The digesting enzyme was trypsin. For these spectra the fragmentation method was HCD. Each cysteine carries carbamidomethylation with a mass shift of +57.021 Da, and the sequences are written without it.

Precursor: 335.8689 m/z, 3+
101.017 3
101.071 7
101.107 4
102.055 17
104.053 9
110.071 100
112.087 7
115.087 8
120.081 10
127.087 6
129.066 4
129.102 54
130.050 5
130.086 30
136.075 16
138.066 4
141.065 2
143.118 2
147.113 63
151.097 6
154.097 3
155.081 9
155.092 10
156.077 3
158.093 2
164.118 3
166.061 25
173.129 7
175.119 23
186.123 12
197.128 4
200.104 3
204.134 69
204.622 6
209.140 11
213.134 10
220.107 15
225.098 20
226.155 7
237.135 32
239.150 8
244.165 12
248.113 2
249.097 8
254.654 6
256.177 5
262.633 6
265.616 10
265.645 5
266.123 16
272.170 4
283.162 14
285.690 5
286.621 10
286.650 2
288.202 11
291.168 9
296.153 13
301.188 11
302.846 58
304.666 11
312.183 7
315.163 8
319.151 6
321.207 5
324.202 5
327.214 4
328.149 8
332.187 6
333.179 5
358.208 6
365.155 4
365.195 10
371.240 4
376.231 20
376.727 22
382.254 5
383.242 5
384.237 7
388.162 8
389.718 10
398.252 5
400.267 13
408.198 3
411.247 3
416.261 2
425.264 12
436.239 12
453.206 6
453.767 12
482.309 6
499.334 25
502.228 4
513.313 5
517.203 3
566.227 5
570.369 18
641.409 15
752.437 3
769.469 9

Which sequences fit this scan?
VHQAAVRPK (prob. 99%)

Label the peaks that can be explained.
* 147.113 = y1 +K
* 244.165 = y2 +P
* 400.267 = y3 +R
* 499.334 = y4 +V
* 570.369 = y5 +A
* 285.690 = y5²⁺
* 641.409 = y6 +A
* 321.207 = y6²⁺
* 769.469 = y7 +Q
* 453.767 = y8²⁺ +H
* 302.846 = y8³⁺
* 237.135 = b2 +VH
* 365.195 = b3 +Q
* 129.102 = y1-H2O
* 130.086 = y1-NH3
* 226.155 = y2-H2O
* 382.254 = y3-H2O
* 383.242 = y3-NH3
* 482.309 = y4-NH3
* 752.437 = y7-NH3
* 376.727 = y7-NH3²⁺
* 209.140 = a2
* 327.214 = internal AVR
* 398.252 = internal AAVR
* 408.198 = internal HQAA
* 101.071 = Q immonium
* 101.107 = K immonium
* 110.071 = H immonium
* 112.087 = R-NH3 immonium